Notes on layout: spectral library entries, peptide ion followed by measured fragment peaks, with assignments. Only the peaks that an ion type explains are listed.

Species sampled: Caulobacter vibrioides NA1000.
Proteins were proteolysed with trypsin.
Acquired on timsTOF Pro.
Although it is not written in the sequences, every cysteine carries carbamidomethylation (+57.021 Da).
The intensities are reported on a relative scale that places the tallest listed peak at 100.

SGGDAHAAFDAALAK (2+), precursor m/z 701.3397
mz 331.232 abund 2 y(3)
mz 473.309 abund 3 y(5)
mz 497.209 abund 6 a(6)
mz 507.780 abund 4 y(10)++
mz 525.206 abund 6 b(6)
mz 543.291 abund 5 y(11)++
mz 568.248 abund 1 a(7)
mz 596.242 abund 7 b(7)
mz 667.275 abund 1 b(8)
mz 806.436 abund 5 y(8)
mz 877.475 abund 5 y(9)
mz 1014.527 abund 3 y(10)
mz 1071.451 abund 5 b(12)
mz 1184.541 abund 2 b(13)
mz 1401.672 abund 100 precursor
How sure: secure

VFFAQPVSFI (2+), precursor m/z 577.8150
mz 279.167 abund 26 y(2)
mz 284.158 abund 27 PVS internal
mz 394.207 abund 70 b(3)
mz 396.223 abund 10 AQPV internal
mz 444.223 abund 8 FAQP internal
mz 465.248 abund 18 b(4)
mz 494.235 abund 16 FFAQ internal
mz 562.319 abund 100 y(5)
mz 593.306 abund 61 b(5)
mz 690.362 abund 23 b(6)
mz 789.421 abund 10 b(7)
mz 858.447 abund 15 b(8)-H2O
How sure: secure